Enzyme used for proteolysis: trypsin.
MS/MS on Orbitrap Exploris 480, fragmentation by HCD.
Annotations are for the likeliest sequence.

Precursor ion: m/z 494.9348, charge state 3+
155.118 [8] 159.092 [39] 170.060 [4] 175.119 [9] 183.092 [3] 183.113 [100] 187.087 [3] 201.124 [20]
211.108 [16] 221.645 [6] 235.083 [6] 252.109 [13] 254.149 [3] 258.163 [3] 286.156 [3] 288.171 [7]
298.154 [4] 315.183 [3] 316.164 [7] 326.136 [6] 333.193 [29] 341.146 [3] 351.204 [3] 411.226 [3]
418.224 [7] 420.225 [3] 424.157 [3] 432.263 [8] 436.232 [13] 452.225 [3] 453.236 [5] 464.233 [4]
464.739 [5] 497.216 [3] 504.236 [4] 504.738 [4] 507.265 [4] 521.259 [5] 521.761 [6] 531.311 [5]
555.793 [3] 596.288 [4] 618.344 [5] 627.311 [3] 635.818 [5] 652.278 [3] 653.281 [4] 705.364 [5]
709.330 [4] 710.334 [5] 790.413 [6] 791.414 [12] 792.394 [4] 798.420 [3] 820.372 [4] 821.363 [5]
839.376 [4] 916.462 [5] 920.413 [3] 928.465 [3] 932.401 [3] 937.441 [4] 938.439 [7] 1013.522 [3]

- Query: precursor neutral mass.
  Taking the proton mass 1.00728 off the m/z and then multiplying by 3 gives 1481.783 Da.

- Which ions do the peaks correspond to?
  [(175.119, "y1"), (418.224, "y3"), (531.311, "y4"), (618.344, "y5"), (705.364, "y6"), (916.462, "y8"), (1013.522, "y9"), (507.265, "y9²⁺"), (555.793, "y10²⁺"), (258.163, "b2-H2O"), (159.092, "imm(W)")]

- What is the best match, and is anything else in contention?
  1. FKPPPPNSSIGWR | 99%

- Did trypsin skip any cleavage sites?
  Missed sites: 0.